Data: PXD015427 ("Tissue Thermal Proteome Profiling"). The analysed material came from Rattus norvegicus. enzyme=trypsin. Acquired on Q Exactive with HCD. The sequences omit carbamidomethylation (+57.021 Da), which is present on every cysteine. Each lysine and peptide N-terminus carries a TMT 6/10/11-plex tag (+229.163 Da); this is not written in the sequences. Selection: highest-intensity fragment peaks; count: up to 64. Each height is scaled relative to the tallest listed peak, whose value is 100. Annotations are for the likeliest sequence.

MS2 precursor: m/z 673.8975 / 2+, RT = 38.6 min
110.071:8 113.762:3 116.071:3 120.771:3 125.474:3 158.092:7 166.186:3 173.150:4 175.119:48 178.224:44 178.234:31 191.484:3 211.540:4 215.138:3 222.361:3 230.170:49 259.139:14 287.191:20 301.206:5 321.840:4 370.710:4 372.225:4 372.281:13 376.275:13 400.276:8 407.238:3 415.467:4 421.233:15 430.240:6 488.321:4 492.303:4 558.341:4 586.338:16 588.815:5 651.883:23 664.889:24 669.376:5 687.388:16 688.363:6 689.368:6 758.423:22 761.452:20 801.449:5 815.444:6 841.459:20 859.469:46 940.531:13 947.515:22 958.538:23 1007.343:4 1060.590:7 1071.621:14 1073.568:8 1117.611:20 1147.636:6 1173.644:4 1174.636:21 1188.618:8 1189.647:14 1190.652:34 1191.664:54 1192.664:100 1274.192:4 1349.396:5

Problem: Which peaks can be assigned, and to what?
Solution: y(1) 175.12, y(4) 488.32, y(7) 761.45, y(9) 947.52, y(10) 1060.59, b(1) 287.19, b(2) 400.28, b(4) 586.34, b(5) 687.39, b(6) 758.42, b(7) 859.47, b(8) 958.54, b(9) 1071.62, y(1)-NH3 158.09, y(2)-NH3 259.14, y(3)-NH3 372.23, b(5)-H2O 669.38, b(7)-H2O 841.46, b(8)-H2O 940.53, a(2) 372.28, a(4) 558.34, parent-H2O++ 664.89, intact tag 230.17

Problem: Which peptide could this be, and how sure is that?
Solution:
* GLGETATVLTR [secure]